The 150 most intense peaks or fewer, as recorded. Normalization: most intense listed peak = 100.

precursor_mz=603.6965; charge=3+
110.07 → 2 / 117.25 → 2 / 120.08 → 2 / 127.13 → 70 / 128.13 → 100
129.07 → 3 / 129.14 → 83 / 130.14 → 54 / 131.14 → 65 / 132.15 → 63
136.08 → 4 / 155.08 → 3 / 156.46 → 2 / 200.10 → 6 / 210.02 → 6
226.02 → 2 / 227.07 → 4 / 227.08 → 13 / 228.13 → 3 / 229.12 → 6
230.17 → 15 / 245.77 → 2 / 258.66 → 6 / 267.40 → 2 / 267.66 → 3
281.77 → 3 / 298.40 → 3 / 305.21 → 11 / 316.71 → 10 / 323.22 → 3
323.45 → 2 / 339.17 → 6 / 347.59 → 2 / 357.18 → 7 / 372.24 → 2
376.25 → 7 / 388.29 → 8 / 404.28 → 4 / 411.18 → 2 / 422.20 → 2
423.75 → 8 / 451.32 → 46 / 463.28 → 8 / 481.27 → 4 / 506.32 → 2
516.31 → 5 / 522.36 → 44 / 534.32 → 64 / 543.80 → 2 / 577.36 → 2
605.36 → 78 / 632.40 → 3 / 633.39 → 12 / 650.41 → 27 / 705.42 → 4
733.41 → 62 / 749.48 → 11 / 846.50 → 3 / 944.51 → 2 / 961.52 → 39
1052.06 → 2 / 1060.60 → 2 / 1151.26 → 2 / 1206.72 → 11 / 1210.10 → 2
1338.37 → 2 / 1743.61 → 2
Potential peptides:
1. (+304.21)-ASAAQLDVVQAK(+304.21) (confidence 0.99)
Modified residues: a TMTpro tag on the N-terminus and a TMTpro tag on K12
Chemical formula: C67[13C]14H139N17[15N]4O24
Mass error: +1.3 ppm
Intensity explained: 85%
Bond coverage: 11 of 11
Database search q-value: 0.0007
Precursor neutral mass: 1808.068 Da
What each peak is: 127.13 = reporter | 128.13 = reporter | 129.14 = reporter | 130.14 = reporter | 131.14 = reporter | 132.15 = reporter | 200.10 = internal-AQ | 228.13 = internal-VQ | 229.12 = internal-LD | 305.21 = tag ion | 357.18 = internal-QLD | 376.25 = b1 | 451.32 = y1 | 463.28 = b2 | 506.32 = a3 | 516.31 = b3-H2O | 522.36 = y2 | 534.32 = b3 | 577.36 = a4 | 605.36 = b4 | 632.40 = y3-H2O | 633.39 = y3-NH3 | 650.41 = y3 | 705.42 = a5 | 733.41 = b5 | 749.48 = y4 | 846.50 = b6 | 944.51 = b7-NH3 | 961.52 = b7 | 1060.60 = b8

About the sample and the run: Proteins were subjected to digestion with trypsin. Data acquired on Orbitrap Exploris 480. The peak lists were processed by MaxQuant, which moves fragments of known charge to their 1+ m/z.